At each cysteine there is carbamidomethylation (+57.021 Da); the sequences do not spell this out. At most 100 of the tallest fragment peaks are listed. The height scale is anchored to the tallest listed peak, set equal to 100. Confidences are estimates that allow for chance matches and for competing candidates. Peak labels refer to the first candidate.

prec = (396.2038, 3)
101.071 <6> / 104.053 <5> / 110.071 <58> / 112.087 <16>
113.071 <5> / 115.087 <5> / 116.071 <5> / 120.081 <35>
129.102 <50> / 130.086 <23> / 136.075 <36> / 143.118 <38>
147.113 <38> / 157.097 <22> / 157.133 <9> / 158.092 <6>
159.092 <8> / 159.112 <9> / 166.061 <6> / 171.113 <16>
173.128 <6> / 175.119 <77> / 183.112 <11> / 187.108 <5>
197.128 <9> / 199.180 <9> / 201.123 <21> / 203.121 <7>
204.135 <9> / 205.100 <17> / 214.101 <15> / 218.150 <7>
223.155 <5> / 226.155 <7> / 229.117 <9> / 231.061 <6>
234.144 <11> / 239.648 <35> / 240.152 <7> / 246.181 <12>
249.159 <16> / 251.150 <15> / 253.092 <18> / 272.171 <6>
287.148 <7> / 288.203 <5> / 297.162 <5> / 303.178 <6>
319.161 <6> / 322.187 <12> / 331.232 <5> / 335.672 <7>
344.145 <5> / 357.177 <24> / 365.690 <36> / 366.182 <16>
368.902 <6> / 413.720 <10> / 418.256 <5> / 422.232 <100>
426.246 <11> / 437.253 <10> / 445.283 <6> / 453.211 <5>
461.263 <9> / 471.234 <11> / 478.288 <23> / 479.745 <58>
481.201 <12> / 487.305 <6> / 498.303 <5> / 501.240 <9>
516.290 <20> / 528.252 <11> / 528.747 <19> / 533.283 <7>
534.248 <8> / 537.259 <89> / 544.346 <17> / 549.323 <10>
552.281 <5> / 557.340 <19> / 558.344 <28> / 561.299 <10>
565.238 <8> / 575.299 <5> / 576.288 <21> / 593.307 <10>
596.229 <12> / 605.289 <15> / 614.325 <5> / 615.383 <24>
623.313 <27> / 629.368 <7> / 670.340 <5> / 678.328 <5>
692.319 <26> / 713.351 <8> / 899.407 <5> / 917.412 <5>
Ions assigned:
ion	m/z
Imm-H	110.071
Imm-R-NH3	112.087
Imm-F	120.081
y1-NH3	158.092
y1	175.119
a2	201.123
internal LH-CO	223.155
b2	229.117
internal DD	231.061
y3^2	239.648
internal LH	251.150
internal HD	253.092
y4^2	297.162
b3	344.145
y5-NH3^2	357.177
y5^2	365.690
y6-NH3^2	413.720
y6^2	422.232
y3-NH3	461.263
y7-NH3^2	471.234
y3	478.288
y7^2	479.745
internal DDLH	481.201
y8-H2O^2	528.252
y8-NH3^2	528.747
y8^2	537.259
y4-H2O	575.299
y5-NH3	713.351
Proposed sequence: IDDLHDFRR [secure, 99%]
Molecular formula: C51H79N17O16; Share of listed intensity explained: 46%; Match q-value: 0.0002; From protein: Homer protein homolog 2 (HOMER2, Q9NSB8); Position in protein: 337-345; Observed mass: 1185.590 Da; Order not shown by the fragments: F7-R8

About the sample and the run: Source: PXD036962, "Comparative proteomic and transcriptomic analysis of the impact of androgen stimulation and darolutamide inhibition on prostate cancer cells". The specimen is from Homo sapiens. Sample conditions: strain: VCaP; material: prostate cancer cell line. Proteins were proteolysed with trypsin. Spectra were recorded on Q Exactive Plus using HCD fragmentation.